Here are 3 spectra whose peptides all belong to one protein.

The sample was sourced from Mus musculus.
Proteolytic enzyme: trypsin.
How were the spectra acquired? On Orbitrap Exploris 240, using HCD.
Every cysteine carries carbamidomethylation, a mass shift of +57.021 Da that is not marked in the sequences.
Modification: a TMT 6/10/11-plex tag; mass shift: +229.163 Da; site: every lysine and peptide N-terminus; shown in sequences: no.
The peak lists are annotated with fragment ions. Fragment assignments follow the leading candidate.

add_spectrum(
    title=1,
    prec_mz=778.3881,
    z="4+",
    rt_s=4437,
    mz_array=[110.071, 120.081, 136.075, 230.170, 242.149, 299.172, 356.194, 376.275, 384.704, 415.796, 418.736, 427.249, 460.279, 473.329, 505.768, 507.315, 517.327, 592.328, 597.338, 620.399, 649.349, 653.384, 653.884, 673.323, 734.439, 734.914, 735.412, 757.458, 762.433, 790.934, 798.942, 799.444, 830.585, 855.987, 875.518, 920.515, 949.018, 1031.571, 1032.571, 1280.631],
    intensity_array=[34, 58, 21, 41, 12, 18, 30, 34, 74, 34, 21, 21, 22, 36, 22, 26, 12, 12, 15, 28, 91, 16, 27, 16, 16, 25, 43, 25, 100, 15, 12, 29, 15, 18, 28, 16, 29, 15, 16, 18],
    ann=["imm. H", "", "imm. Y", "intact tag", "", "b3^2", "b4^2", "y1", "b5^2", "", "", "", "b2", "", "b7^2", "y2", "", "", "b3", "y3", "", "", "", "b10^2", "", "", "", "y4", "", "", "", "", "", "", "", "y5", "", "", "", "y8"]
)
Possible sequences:
#1 MVHNGIEYGDMQLICEAYHLMK (prob. 0.99)

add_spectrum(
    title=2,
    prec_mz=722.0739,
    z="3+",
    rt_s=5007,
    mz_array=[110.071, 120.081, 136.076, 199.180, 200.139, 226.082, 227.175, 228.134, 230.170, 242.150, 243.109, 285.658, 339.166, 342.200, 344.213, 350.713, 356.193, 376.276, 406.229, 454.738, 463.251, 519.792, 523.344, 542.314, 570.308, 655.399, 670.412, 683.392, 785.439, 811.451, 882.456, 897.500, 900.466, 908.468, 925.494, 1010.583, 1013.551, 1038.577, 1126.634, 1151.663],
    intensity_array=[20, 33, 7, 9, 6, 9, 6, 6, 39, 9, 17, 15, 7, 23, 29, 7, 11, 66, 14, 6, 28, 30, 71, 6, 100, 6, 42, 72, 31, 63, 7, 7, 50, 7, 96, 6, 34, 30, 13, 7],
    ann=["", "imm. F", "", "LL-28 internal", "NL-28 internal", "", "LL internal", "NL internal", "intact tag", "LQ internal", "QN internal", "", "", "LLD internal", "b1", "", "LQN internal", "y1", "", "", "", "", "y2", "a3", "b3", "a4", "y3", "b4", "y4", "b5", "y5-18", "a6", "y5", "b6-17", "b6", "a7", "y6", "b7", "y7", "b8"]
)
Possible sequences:
#1 NPELQNLLLDDFFK (prob. 0.99)

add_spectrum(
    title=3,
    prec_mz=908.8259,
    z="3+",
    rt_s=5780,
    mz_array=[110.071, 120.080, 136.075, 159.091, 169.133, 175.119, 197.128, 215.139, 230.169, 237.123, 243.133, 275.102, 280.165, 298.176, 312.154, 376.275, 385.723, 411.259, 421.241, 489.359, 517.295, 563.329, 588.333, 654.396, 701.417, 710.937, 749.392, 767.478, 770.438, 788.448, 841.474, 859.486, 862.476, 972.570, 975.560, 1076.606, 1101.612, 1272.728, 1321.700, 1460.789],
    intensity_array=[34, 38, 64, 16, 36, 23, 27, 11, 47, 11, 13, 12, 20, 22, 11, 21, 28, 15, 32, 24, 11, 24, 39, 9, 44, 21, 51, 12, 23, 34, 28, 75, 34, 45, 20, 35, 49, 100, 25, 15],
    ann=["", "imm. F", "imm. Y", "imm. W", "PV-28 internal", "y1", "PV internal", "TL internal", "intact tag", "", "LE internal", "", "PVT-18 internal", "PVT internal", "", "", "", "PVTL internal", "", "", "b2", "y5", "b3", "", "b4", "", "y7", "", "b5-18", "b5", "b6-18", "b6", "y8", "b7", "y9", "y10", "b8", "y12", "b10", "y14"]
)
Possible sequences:
#1 WTAISALEYGMPVTLIGEAVFAR (prob. 0.99)

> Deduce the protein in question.
6-phosphogluconate dehydrogenase, decarboxylating (Pgd, Q9DCD0).

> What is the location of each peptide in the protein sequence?
MVHNGIEYGDMQLICEAYHLMK (185-206), WTAISALEYGMPVTLIGEAVFAR (266-288), NPELQNLLLDDFFK (383-396).

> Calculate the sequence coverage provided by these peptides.
Sequence coverage is 12% (59 of 483 residues).